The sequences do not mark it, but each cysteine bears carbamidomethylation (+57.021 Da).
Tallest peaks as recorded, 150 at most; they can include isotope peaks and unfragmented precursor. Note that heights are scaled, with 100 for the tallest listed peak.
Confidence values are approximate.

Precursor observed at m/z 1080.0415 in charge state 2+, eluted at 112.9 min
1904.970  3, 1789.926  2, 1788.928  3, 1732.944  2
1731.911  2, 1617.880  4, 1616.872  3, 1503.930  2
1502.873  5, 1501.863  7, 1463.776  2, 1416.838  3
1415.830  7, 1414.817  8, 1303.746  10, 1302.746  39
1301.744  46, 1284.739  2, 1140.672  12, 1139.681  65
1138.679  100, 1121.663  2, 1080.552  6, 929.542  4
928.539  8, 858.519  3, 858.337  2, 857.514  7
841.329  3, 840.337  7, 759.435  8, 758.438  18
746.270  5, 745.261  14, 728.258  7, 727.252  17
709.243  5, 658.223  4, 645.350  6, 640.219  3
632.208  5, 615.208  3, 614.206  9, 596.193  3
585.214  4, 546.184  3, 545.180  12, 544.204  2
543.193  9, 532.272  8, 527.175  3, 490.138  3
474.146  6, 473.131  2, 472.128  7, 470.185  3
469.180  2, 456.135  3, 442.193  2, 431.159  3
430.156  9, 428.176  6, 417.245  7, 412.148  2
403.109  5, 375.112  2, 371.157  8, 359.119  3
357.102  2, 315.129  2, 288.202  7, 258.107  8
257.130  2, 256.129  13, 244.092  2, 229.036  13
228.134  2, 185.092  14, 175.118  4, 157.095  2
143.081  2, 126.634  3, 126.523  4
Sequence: (+42.01)-AAADGDDSLYPIAVLIDELR (prob. 99%)
Mods: acetylation on the N-terminus | Elemental formula: C95H151N23O34 | Calculated mass: 2158.0794 Da | Mass error: -5.1 ppm | Share of listed intensity explained: 77% | Bond coverage: 17 of 19 | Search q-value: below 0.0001 | Organism: Homo sapiens | Precursor neutral mass: 2158.068 Da
Fragment assignments: 1138.679 -> y10, 1139.681 -> y10 13C, 1301.744 -> y11, 1302.746 -> y11 13C, 758.438 -> y6, 727.252 -> b8-H2O, 185.092 -> b2, 745.261 -> b8, 256.129 -> b3, 1303.746 -> y11 13C2, 1414.817 -> y12, 258.107 -> internal AAD, 928.539 -> y8, 759.435 -> y6 13C, 371.157 -> b4, 532.272 -> y4, 857.514 -> y7, 840.337 -> b9-H2O, 728.258 -> b8-H2O 13C, 1501.863 -> y13, 288.202 -> y2, 417.245 -> y3, 1415.830 -> y12 13C, 645.350 -> y5, 428.176 -> b5, 1502.873 -> y13 13C, 746.270 -> b8 13C, 403.109 -> internal DGDD, 929.542 -> y8 13C, 1617.880 -> y14 13C, 175.118 -> y1, 658.223 -> b7, 1416.838 -> y12 13C2, 359.119 -> internal ADGD, 1616.872 -> y14, 858.519 -> y7 13C, 640.219 -> b7-H2O, 1788.928 -> y16, 1731.911 -> y15, 1789.926 -> y16 13C, 143.081 -> internal AA, 244.092 -> internal ADG, 257.130 -> b3 13C, 858.337 -> b9, 375.112 -> internal GDDS, 315.129 -> internal AADG, 1121.663 -> y10-NH3, 228.134 -> a3, 157.095 -> a2

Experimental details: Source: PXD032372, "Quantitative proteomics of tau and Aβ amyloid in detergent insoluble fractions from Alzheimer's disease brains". The biological source of the sample is Homo sapiens. Sample conditions: material: frontal cortex; clinical group: Alzheimer's disease. The sample was digested using trypsin. MS/MS on Orbitrap Eclipse, fragmentation by HCD.